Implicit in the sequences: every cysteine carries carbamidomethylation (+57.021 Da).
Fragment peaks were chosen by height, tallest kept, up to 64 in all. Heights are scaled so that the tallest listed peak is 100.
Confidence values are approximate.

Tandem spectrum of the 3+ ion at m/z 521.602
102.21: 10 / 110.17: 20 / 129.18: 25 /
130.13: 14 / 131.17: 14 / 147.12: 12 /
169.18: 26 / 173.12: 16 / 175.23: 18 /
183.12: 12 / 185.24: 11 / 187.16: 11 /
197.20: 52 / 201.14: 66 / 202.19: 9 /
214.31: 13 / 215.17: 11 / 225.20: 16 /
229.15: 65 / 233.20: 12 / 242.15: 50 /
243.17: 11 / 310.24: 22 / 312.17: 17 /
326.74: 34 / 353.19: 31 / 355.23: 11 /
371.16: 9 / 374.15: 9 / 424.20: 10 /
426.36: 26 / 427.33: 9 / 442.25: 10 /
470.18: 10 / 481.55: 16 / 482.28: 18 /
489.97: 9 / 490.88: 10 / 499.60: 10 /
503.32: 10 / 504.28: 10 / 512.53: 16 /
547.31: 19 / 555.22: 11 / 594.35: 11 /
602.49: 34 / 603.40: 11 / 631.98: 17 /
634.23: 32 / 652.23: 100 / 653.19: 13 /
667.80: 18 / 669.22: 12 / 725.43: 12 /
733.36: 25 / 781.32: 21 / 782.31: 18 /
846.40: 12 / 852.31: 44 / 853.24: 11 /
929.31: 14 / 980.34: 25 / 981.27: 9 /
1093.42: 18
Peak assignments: y4 (555.22) | y5 +P (652.23) | y5++ (326.74) | y6 +E (781.32) | y7 +A (852.31) | y8 +Q (980.34) | y8++ (490.88) | y9 +L (1093.42) | y9++ (547.31) | y11++ +IQ (667.80) | b2 +VE (229.15) | b4 +IQ (470.18) | y5-H2O (634.23) | a2 (201.14) | y5 isotope (653.19) | y7 isotope (853.24) | y8 isotope (981.27)
Match: VEIQLQAEPEHNR
Match probability: 0.99
Monoisotopic mass: 1561.7849 Da
Explained intensity: 40%
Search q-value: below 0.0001
Measured neutral mass: 1561.784 Da

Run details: Taxon: Salmonella phage SPN3US. Cleavage enzyme: trypsin. The mass spectrometer was Orbitrap Fusion Lumos. The fragment scans are low resolution (about ±0.5 m/z).